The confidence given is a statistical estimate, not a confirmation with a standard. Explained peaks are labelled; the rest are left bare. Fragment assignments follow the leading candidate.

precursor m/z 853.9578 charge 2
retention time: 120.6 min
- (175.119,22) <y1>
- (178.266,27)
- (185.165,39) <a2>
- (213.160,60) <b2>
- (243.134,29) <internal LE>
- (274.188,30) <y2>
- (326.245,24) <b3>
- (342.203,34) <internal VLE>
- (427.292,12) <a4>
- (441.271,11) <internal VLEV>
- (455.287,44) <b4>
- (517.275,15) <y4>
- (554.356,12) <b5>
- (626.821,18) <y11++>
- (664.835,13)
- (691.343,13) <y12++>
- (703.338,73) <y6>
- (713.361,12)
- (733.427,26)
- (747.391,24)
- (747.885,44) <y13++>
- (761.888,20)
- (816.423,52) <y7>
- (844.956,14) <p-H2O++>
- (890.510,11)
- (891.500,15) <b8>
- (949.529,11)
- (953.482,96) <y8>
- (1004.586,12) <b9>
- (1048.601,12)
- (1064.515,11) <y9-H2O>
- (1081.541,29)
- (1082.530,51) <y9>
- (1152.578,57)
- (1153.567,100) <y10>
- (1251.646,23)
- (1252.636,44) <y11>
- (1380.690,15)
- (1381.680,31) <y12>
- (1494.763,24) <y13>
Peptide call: LVLEVAQ(deam)HLGENEVR, 0.95
Mods: deamidation on Q7
Molecular formula: C74H123N21O25
Precursor mass error: +0.7 ppm
Share of listed intensity explained: 77%
Bond coverage: 11 of 14
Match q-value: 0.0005
Protein: ATP synthase subunit beta (atpD, Q2K3H0)
Position in protein: 44-58
Protein's organism: Rhizobium etli
Observed mass: 1705.901 Da

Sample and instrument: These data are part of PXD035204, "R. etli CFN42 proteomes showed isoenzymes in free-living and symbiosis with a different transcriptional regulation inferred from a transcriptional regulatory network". Species of origin: Rhizobium etli CFN 42. Recorded for this sample: strain: CFN42; material: free-living cells; setting: free-living culture; time: 6 h growth; medium: minimal medium with ammonium chloride and succinate. The protease here was trypsin. The measurements used LTQ as the mass spectrometer and HCD for fragmentation.